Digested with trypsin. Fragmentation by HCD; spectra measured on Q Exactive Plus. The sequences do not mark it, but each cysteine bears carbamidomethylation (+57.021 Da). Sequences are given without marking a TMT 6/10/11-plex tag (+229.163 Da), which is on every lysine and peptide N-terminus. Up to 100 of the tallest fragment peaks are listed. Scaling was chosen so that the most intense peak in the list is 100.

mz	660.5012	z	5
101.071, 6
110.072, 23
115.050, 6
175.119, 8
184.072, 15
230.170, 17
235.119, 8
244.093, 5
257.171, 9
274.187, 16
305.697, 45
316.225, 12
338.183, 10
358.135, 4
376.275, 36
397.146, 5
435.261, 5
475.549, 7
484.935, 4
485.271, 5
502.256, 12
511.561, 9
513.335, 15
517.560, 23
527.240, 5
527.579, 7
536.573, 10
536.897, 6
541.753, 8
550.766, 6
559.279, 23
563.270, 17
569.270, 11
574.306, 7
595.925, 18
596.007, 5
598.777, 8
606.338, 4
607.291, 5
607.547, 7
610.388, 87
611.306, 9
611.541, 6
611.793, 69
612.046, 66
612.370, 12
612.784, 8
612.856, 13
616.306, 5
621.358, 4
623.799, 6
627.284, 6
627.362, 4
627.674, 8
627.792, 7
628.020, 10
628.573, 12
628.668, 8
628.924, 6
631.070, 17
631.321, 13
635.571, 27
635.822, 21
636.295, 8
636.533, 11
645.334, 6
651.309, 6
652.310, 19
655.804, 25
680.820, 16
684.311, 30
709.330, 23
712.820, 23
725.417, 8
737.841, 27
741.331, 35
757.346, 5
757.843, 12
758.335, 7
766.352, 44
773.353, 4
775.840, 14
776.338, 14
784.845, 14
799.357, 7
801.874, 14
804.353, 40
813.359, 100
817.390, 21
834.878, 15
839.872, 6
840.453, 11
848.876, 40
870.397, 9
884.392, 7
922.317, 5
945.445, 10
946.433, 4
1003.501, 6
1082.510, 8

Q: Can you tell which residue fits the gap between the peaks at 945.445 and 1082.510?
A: The gap is 137.065, which matches histidine (H), residue mass 137.059.

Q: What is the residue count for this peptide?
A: 32 residues.

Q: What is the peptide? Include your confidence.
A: TENAGDQHGGGGGGGSGAAGGGGGENYDDPHK, probability 0.99

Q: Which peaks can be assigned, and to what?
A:
* 376.28 = y(1)
* 513.34 = y(2)
* 257.17 = y(2)++
* 610.39 = y(3)
* 305.70 = y(3)++
* 725.42 = y(4)
* 1003.50 = y(6)
* 502.26 = y(6)++
* 559.28 = y(7)++
* 623.80 = y(8)++
* 652.31 = y(9)++
* 680.82 = y(10)++
* 709.33 = y(11)++
* 737.84 = y(12)++
* 766.35 = y(13)++
* 801.87 = y(14)++
* 574.31 = b(3)
* 645.33 = b(4)
* 817.39 = b(6)
* 945.45 = b(7)
* 1082.51 = b(8)
* 541.75 = b(8)++
* 598.78 = b(10)++
* 627.28 = b(11)++
* 655.80 = b(12)++
* 684.31 = b(13)++
* 712.82 = b(14)++
* 741.33 = b(15)++
* 784.85 = b(16)++
* 813.36 = b(17)++
* 848.88 = b(18)++
* 884.39 = b(19)++
* 550.77 = y(7)-NH3++
* 757.35 = y(13)-H2O++
* 757.84 = y(13)-NH3++
* 775.84 = b(16)-H2O++
* 776.34 = b(16)-NH3++
* 804.35 = b(17)-H2O++
* 839.87 = b(18)-H2O++
* 115.05 = internal GG
* 235.12 = internal PH
* 244.09 = internal EN
* 358.14 = internal NAGD
* 101.07 = immonium Q
* 110.07 = immonium H
* 230.17 = whole tag
* 627.79 = b(11)++ isotope

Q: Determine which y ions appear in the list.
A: y1, y2, y3, y4, y6, y7, y8, y9, y10, y11, y12, y13 and y14.

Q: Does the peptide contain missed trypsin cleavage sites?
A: Missed sites: 0.

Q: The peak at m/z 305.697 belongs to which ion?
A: Peak m/z 305.697 -> y(3)++: the last 3 residues (PHK), charge 2+.